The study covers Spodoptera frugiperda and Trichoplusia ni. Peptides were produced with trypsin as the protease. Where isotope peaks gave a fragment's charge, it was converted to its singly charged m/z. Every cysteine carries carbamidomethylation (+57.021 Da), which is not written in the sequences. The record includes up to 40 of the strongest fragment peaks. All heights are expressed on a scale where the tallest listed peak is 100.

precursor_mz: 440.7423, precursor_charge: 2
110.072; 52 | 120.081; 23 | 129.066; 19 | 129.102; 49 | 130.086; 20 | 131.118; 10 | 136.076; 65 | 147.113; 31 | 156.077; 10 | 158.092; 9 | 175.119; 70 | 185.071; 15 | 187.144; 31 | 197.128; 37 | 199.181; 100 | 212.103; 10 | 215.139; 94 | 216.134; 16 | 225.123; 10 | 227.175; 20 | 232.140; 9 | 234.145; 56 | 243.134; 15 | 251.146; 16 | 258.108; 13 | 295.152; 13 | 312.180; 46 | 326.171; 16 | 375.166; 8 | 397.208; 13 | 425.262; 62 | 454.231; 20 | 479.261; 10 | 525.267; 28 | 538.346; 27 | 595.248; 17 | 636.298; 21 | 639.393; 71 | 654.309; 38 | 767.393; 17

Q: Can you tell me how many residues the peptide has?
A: 8 residues in total.

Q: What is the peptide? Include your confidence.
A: {"LLEAGYSK": 0.99}

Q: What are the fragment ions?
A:
y1-H2O: 129.102
y1-NH3: 130.086
imm Y: 136.076
y1: 147.113
a2: 199.181
y2-H2O: 216.134
b2: 227.175
y2: 234.145
internal EAG: 258.108
y3: 397.208
y4: 454.231
y5: 525.267
y6-H2O: 636.298
y6: 654.309
y7: 767.393

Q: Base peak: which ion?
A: You are looking at a2 at m/z 199.181, which corresponds to the first 2 residues (LL), charge 1+, minus CO.

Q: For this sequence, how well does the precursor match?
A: A theoretical m/z of 440.7424 puts the error at -0.2 ppm.

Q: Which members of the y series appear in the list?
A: y1, y2, y3, y4, y5, y6 and y7.

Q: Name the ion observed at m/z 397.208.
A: At m/z 397.208 the ion is y3, which denotes the last 3 residues (YSK), charge 1+.